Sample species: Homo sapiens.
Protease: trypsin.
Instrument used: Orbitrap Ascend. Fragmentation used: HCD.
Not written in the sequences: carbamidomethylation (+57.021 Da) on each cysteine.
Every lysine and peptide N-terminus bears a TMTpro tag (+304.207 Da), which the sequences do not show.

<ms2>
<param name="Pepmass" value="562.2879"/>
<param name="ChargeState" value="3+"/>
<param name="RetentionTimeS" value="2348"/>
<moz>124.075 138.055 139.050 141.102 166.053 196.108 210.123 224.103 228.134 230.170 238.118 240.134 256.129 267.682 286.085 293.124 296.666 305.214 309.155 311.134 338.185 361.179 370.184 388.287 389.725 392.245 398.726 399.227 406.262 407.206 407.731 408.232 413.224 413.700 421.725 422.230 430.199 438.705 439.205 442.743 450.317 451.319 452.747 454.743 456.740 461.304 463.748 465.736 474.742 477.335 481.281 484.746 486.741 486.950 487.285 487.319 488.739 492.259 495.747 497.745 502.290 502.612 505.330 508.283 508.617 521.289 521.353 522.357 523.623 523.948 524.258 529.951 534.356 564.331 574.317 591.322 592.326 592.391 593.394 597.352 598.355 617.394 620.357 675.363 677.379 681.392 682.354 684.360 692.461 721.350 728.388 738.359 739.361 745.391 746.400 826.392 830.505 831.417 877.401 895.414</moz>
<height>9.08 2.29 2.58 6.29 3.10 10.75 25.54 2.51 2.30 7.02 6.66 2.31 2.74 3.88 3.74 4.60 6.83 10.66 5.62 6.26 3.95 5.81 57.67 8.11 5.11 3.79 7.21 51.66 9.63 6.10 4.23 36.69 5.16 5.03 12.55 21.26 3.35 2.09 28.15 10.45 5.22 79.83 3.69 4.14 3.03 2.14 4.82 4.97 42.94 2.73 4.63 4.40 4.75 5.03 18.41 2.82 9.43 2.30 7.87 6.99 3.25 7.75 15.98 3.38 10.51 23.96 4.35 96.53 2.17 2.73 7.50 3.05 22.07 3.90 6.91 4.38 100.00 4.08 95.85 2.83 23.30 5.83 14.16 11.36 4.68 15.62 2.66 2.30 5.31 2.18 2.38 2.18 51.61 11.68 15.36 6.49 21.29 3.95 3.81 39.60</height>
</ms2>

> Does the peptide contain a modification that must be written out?
Yes, it bears oxidation on M4 and phosphorylation on S6.

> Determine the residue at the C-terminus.
That is lysine (K).

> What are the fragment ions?
305.214 [intact tag], 392.245 [b1], 421.725 [y5-NH3(2+)], 451.319 [y1], 505.330 [y2-NH3], 521.289 [b2], 522.357 [y2], 564.331 [a3], 574.317 [b3-H2O], 592.326 [b3], 593.394 [y3], 675.363 [b4-CH4SO], 692.461 [y4], 721.350 [b4-H2O], 739.361 [b4], 826.392 [b5], 895.414 [b6-H3PO4]

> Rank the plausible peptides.
SEAM[+15.9949]SS[+79.9663]VAAK - confident

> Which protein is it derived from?
NMDA receptor synaptonuclear signaling and neuronal migration factor (NSMF, Q6X4W1), residues 13 to 22.